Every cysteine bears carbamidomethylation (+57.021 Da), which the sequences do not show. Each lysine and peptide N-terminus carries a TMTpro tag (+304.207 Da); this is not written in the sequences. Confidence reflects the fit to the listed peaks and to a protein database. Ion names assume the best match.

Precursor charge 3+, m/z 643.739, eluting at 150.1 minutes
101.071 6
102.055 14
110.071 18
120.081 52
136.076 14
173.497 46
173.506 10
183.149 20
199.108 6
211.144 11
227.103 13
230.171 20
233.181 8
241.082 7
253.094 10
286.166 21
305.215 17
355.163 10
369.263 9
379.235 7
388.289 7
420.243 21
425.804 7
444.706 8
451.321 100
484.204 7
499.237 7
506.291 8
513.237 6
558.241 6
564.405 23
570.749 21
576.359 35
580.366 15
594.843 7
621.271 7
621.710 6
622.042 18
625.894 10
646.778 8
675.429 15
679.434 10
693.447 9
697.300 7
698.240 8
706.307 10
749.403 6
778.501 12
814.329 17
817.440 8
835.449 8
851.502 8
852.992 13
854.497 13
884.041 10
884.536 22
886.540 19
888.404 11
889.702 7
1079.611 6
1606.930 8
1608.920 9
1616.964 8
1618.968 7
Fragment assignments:
m/z 102.055: Imm-E
m/z 305.215: cleaved tag
m/z 369.263: b1^2+
m/z 425.804: b2^2+
m/z 451.321: y1
m/z 576.359: b4^2+
m/z 580.366: y2
m/z 625.894: b5^2+
m/z 675.429: b6^2+
m/z 679.434: y3
m/z 778.501: y4
m/z 1079.611: y6
Possible peptides:
* KIWDVVEK - 99%
Molecular formula: C72[13C]21H152N14[15N]6O22
Matched intensity: 28%
Bonds covered: 6 of 7

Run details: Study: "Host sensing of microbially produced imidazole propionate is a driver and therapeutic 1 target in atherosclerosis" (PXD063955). This sample is of Mus musculus origin. Proteins were proteolysed with trypsin. Instrument: Orbitrap Fusion, HCD.